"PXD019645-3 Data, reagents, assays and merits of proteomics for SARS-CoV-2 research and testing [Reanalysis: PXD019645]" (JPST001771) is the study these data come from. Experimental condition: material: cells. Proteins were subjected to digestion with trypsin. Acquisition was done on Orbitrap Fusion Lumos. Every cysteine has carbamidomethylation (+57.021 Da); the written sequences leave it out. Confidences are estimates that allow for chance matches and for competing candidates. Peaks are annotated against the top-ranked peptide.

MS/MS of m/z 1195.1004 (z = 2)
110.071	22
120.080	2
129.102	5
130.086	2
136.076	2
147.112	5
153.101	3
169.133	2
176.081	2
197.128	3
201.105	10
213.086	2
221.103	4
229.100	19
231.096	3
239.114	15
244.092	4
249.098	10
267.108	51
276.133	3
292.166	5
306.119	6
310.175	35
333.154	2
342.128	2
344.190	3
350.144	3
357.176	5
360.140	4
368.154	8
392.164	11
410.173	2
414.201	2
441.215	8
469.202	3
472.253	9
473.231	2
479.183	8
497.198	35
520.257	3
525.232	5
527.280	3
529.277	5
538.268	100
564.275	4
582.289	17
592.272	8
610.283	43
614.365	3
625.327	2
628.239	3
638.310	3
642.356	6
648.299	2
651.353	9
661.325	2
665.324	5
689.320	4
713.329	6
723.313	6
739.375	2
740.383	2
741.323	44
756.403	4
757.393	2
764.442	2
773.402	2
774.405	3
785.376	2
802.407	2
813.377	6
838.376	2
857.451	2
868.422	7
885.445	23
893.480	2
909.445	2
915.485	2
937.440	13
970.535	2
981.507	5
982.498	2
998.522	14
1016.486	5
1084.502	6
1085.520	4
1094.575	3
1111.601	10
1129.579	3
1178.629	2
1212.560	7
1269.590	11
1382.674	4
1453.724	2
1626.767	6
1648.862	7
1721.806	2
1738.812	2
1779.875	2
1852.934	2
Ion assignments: y1 +K 147.112 | y2 +Y 310.175 | y3 +M 441.215 | y4 +P 538.268 | y5 +I 651.353 | y6 +L 764.442 | y7 +E 893.480 | y14 1648.862 | b2 +HE 267.108 | b3 +T 368.154 | b4 +E 497.198 | b5 +I 610.283 | b6 +M 741.323 | b7 +P 838.376 | b8 +V 937.440 | b9 +F 1084.502 | b10 +Q 1212.560 | b11 +G 1269.590 | b12 +L 1382.674 | b14^2 +NE 813.377 | y1-18 129.102 | y1-17 130.086 | y2-18 292.166 | y4-18 520.257 | b2-18 249.098 | b3-18 350.144 | b4-18 479.183 | b5-18 592.272 | b6-18 723.313 | b15-17 1721.806 | a2 239.114 | a4 469.202 | a5 582.289 | a6 713.329 | a8 909.445 | int(PV-28) 169.133 | int(PV) 197.128 | int(MP-28) 201.105 | int(ET-18) 213.086 | int(MP) 229.100 | int(ET) 231.096 | int(NE) 244.092 | int(FQ) 276.133 | int(FQG) 333.154 | int(ETE-18) 342.128 | int(LNE) 357.176 | int(ETE) 360.140 | int(PMY) 392.164 | int(GLNE) 414.201 | int(PVFQ) 472.253 | int(PVFQG) 529.277 | int(PVFQGL) 642.356 | imm. H 110.071 | imm. F 120.080 | imm. Y 136.076
ID: HETEIMPVFQGLNELIPMYK
Confidence: confident, 99%
Mods: none
Elemental formula: C109H169N25O31S2
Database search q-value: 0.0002
Residues the ladder does not order: H1-E2